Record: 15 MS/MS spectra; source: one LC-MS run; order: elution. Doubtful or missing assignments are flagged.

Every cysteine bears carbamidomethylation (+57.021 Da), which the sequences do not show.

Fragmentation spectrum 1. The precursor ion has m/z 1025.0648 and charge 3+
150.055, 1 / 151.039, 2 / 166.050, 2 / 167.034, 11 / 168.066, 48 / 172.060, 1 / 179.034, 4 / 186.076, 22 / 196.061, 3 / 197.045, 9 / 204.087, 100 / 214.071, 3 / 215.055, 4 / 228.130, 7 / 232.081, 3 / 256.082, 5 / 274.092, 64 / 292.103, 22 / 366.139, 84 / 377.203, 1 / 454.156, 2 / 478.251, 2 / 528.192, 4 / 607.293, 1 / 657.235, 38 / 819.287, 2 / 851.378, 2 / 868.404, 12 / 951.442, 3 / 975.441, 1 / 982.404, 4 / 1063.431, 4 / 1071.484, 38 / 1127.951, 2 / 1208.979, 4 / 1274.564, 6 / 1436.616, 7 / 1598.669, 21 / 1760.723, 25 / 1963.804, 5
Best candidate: FN[+2204.7724]ETTEK
Certainty: fairly confident, 90%
Intensity explained: 86%; Bond coverage: 3 of 6; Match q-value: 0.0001
Peaks accounted for: 168.066 = ox HexNAc-2H2O; 186.076 = ox HexNAc-H2O; 204.087 = ox HexNAc; 274.092 = ox NeuAc-H2O; 292.103 = ox NeuAc; 366.139 = ox HexHexNAc; 377.203 = y3; 478.251 = y4; 528.192 = ox Hex2HexNAc; 607.293 = y5; 657.235 = ox HexHexNAcNeuAc; 868.404 = Y0; 1071.484 = Y1; 1274.564 = Y2; 1436.616 = Y3; 1598.669 = Y4; 1760.723 = Y5

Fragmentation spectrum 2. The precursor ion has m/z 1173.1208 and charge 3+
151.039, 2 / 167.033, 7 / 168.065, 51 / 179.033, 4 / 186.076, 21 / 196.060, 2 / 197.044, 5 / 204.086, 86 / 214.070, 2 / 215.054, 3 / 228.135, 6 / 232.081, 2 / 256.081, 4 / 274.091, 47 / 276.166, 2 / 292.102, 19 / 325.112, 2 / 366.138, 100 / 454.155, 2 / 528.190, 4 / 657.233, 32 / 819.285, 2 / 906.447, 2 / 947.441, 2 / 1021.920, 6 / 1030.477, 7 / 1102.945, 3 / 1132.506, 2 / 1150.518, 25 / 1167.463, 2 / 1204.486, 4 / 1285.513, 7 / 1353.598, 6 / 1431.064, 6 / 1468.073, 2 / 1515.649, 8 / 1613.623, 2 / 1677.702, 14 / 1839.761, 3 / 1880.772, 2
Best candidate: no confident match

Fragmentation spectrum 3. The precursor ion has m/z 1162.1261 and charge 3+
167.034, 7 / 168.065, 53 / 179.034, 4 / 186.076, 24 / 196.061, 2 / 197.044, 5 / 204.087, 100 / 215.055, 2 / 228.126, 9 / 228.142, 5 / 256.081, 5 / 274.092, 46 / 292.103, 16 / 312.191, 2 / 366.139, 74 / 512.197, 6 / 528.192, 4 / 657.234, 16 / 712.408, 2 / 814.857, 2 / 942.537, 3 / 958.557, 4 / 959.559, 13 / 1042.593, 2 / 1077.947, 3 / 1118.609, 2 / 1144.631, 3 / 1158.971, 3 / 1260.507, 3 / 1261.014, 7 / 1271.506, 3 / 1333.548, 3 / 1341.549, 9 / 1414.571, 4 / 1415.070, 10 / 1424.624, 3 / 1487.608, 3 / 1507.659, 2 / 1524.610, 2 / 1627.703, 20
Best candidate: none found

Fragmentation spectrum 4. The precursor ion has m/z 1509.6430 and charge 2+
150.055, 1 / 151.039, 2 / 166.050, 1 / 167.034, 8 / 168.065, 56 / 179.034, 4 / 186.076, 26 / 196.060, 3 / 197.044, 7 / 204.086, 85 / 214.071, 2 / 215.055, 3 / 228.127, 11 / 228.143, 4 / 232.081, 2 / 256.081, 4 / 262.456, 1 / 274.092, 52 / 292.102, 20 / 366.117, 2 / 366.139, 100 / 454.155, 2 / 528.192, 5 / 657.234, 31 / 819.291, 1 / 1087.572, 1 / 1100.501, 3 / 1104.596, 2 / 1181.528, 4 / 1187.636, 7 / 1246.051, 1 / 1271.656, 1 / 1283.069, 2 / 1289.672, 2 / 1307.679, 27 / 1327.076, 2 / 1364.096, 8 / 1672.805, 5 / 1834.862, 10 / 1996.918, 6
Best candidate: no peptide assigned

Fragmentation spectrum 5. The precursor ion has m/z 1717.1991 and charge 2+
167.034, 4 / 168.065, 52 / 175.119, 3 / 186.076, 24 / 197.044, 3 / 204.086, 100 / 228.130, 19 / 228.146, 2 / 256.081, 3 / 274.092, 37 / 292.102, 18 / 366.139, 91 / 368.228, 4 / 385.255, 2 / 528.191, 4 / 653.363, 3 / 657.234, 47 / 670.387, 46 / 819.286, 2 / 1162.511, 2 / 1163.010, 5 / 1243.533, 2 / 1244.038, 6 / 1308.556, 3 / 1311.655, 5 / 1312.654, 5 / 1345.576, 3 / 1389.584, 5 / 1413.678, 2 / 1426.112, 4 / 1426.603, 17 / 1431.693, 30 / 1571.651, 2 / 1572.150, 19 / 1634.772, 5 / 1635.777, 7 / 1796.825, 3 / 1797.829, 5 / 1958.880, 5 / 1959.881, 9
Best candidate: EN[+2204.7724]ISDPTSPLR
Certainty: fairly confident, 90%
Intensity explained: 81%; Bond coverage: 3 of 10; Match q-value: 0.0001
Peaks accounted for: 168.065 = ox HexNAc-2H2O; 175.119 = y1; 186.076 = ox HexNAc-H2O; 204.086 = ox HexNAc; 274.092 = ox NeuAc-H2O; 292.102 = ox NeuAc; 366.139 = ox HexHexNAc; 368.228 = y3-17; 385.255 = y3; 528.191 = ox Hex2HexNAc; 653.363 = y6-17; 657.234 = ox HexHexNAcNeuAc; 670.387 = y6; 1431.693 = Y1; 1634.772 = Y2; 1635.777 = Y2+i; 1796.825 = Y3; 1797.829 = Y3+i; 1958.880 = Y4; 1959.881 = Y4+i

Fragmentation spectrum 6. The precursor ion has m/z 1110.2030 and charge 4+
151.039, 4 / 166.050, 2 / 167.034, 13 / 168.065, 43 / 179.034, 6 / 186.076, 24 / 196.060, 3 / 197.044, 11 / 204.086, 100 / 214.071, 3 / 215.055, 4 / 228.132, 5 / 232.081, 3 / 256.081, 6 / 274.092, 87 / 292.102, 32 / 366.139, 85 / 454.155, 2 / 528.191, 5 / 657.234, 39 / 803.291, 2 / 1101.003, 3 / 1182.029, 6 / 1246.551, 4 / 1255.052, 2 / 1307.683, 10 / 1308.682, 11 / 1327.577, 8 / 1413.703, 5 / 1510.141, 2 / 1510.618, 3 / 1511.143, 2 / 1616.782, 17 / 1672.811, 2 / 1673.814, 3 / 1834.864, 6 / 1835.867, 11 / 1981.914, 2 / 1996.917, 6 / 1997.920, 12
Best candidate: unidentified

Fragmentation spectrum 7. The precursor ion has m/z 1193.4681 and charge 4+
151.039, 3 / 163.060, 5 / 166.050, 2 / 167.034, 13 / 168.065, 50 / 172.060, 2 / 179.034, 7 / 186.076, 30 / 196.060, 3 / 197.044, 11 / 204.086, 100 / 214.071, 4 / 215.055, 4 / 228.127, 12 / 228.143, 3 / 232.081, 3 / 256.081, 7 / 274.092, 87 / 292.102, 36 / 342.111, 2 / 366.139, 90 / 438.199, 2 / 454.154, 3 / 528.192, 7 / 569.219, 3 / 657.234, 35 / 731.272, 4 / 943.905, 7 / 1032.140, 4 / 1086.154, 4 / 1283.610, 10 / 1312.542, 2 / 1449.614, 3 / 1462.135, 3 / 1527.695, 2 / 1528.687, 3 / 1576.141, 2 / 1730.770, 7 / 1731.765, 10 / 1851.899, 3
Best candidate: none found

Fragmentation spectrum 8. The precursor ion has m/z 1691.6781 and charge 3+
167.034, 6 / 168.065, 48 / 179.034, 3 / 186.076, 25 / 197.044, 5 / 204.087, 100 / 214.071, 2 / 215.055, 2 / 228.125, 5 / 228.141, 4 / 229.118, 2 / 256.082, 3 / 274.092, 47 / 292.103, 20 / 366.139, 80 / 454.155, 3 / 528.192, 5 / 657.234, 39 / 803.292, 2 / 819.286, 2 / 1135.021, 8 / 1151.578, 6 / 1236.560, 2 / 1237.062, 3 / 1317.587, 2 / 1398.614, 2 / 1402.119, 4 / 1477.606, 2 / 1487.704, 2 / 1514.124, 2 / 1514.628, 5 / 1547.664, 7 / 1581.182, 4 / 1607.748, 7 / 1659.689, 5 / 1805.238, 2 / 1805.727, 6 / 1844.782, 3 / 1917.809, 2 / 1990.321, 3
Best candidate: none found

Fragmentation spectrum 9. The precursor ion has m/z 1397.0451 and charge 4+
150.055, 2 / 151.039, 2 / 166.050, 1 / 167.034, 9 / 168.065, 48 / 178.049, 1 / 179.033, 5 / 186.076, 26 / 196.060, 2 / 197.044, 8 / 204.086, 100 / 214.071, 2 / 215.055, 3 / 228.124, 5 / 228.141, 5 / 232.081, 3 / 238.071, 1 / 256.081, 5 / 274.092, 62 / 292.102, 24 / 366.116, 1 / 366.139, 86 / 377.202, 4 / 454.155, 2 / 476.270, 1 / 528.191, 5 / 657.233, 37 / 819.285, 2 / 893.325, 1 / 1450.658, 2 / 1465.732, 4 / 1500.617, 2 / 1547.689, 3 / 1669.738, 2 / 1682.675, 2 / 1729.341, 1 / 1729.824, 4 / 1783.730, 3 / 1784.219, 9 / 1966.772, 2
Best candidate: not identified

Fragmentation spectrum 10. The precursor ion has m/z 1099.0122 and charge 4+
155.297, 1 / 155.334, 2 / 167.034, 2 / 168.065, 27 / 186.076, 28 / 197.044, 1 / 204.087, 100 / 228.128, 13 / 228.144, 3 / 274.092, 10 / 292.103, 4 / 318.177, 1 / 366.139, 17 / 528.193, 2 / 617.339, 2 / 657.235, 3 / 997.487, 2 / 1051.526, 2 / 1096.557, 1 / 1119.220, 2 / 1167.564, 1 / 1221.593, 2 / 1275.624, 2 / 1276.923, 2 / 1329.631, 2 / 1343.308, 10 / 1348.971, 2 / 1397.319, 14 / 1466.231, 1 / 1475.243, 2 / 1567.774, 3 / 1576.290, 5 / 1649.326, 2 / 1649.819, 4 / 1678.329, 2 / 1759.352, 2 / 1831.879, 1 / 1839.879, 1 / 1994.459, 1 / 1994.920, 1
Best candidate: none found

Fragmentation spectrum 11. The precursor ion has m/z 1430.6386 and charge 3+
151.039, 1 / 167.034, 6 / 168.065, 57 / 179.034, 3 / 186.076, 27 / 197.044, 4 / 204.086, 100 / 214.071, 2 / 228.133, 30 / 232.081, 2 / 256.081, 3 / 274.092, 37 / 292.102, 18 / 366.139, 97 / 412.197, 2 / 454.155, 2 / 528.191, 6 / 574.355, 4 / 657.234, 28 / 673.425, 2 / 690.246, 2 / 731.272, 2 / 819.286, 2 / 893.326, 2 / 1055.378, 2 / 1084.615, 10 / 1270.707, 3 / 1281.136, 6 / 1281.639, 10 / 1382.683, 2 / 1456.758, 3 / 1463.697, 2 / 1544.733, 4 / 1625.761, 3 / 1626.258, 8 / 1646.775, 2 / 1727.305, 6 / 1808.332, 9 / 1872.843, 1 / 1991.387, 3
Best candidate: IVGGTNSSWGEWPWQVSLQVK carrying about 1931 Da of N-glycan of unsettled composition, taking the precursor as the M+1 isotope peak
Certainty: fairly confident, 90%
Peaks accounted for: 168.065 = ox HexNAc-2H2O; 186.076 = ox HexNAc-H2O; 204.086 = ox HexNAc; 228.133 = QV internal; 366.139 = ox HexHexNAc; 412.197 = PWQ internal; 528.191 = ox Hex2HexNAc; 574.355 = y5; 673.425 = y6; 1084.615 = y9; 1281.136 = Y1^2; 1281.639 = Y1^2+i; 1456.758 = y12; 1463.697 = Y3^2; 1544.733 = Y4^2; 1625.761 = Y5^2; 1626.258 = Y5^2+i

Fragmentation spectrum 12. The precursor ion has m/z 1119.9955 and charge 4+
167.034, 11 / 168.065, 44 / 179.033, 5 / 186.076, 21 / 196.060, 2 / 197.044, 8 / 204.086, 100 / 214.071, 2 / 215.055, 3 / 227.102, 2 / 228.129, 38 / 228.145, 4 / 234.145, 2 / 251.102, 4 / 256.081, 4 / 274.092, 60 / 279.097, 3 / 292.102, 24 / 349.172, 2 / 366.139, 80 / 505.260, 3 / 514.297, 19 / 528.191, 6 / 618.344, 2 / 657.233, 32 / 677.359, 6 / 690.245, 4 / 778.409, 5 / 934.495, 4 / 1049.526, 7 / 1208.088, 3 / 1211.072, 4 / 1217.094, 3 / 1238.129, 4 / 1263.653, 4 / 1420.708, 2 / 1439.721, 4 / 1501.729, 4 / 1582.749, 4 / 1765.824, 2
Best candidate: TAFITN[+2204.7724]FTLTIDGVTYPGNVK
Certainty: fairly confident, 90%
Intensity explained: 78%; Bond coverage: 6 of 20; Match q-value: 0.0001
Peaks accounted for: 168.065 = ox HexNAc-2H2O; 186.076 = ox HexNAc-H2O; 204.086 = ox HexNAc; 274.092 = ox NeuAc-H2O; 292.102 = ox NeuAc; 366.139 = ox HexHexNAc; 514.297 = y5; 528.191 = ox Hex2HexNAc; 657.233 = ox HexHexNAcNeuAc; 677.359 = y6; 778.409 = y7; 934.495 = y9; 1049.526 = y10; 1238.129 = Y1^2; 1263.653 = y12; 1420.708 = Y3^2; 1501.729 = Y4^2; 1582.749 = Y5^2

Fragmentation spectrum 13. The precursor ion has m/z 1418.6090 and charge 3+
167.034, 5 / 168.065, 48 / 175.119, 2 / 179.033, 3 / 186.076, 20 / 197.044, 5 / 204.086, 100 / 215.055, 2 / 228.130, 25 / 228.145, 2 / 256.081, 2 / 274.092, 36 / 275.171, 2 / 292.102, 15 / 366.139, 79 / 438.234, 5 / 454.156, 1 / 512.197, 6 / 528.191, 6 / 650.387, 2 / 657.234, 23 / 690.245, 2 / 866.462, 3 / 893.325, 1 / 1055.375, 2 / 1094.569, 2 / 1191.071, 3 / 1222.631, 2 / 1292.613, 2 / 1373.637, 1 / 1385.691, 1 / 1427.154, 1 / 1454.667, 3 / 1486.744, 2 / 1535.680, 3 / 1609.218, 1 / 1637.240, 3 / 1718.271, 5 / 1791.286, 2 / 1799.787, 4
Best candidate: SLTFNETYQDISELVYGAK, glycosylated (about 2076 Da of glycan, composition uncertain)
Certainty: fairly confident, 90%
Peaks accounted for: 168.065 = ox HexNAc-2H2O; 186.076 = ox HexNAc-H2O; 204.086 = ox HexNAc; 274.092 = ox NeuAc-H2O; 275.171 = y3; 292.102 = ox NeuAc; 366.139 = ox HexHexNAc; 438.234 = y4; 528.191 = ox Hex2HexNAc; 650.387 = y6; 657.234 = ox HexHexNAcNeuAc; 866.462 = y8; 1094.569 = y10; 1191.071 = Y1^2; 1222.631 = y11; 1292.613 = Y2^2; 1373.637 = Y3^2; 1385.691 = y12; 1454.667 = Y4^2; 1486.744 = y13; 1535.680 = Y5^2

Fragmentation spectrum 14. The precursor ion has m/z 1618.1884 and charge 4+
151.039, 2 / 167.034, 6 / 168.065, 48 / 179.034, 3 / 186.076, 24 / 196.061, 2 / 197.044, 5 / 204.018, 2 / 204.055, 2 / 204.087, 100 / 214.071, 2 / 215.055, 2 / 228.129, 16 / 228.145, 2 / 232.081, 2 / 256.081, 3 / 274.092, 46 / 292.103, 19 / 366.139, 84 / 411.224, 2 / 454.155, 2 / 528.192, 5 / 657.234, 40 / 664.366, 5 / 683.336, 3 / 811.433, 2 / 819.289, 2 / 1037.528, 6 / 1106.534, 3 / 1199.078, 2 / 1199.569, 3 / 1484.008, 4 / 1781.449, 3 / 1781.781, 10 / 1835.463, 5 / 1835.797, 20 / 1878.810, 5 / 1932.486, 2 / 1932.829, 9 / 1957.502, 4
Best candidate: no confident match

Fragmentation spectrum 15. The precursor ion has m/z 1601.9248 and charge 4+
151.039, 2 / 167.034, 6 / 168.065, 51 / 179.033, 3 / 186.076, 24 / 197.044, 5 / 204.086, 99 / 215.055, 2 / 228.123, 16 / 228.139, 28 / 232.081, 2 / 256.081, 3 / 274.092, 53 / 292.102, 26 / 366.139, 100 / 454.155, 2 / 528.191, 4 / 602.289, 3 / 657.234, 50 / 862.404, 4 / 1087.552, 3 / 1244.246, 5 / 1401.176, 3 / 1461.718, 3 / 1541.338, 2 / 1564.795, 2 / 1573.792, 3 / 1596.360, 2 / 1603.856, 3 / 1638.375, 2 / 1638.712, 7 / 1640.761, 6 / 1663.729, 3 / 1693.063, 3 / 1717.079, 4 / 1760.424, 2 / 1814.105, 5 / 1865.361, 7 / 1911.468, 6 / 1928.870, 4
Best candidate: unidentified

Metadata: Tissue samples come in paired C and N pieces from nine donors (G2–G10), possibly cancer and adjacent normal tissue. Plasma and RB samples were processed in triplicate with additional pretreatment variants (SMSC, RPR). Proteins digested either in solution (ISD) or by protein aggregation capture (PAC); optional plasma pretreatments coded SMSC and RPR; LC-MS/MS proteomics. The sample: material: serum. Protease used: trypsin. Fragmentation mode: HCD.